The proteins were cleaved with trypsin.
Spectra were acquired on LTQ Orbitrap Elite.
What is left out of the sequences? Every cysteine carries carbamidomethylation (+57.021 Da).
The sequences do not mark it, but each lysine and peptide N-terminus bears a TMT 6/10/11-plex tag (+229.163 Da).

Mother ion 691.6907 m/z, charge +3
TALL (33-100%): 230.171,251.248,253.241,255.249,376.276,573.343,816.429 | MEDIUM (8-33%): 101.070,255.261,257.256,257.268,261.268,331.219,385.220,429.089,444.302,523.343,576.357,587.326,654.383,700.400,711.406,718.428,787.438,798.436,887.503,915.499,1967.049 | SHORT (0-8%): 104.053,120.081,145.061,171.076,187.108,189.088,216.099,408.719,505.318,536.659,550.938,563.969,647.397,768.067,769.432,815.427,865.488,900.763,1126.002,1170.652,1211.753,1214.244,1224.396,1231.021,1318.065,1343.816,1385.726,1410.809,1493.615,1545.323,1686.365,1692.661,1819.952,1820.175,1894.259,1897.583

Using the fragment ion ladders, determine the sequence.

Converting the precursor at m/z 691.6907 (3+) to neutral mass gives 2072.050 Da.

y-ion series, C-terminus onward, starting at 19.018 (water plus a proton):
y1 376.276: +357.258 = K(+229.16)
y2 523.343: +147.067 = F
y3 654.383: +131.040 = M
y4 711.406: +57.023 = G
y5 798.436: +87.030 = S
From the end of the y ladder to the whole peptide (MH+): 1274.62 = a stretch of undetermined residues

b series (read from the N-terminus; start 1.007, a proton):
b1 331.219: +330.212 = T with the terminal +229.16
b2 444.302: +113.083 = L/I
b3 573.343: +129.041 = E
b5 816.429: +243.086 = maybe D + Q, or E + N, or G + W; order not shown
b6 915.499: +99.070 = V

Joining the ladders at b 915.499 and y 798.436: 360.13 = a stretch of undetermined residues

Result: TLE{243.086}V{360.13}SGMFK, incomplete where a mass is shown. L is written for L/I.

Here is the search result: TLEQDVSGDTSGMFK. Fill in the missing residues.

- QD: calculated 243.086, observed 243.086
- SGDT: calculated 360.128, observed 360.13
Whole peptide: calculated 2072.050 Da, measured 2072.050.

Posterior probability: 99%
Assignments:
y1 376.276
y2 523.343
y3 654.383
y4 711.406
y5 798.436
b1 331.219
b2 444.302
b3 573.343
b5 816.429
b6 915.499
a6 887.503
imm(Q) 101.070
imm(M) 104.053
imm(F) 120.081
cleaved tag 230.171
Probably co-isolated: IEDLSQQAQLAAAEK/3 at m/z 691.72, with y2 505.318, y3 576.357, b3 587.326, y5 718.428, b5 787.438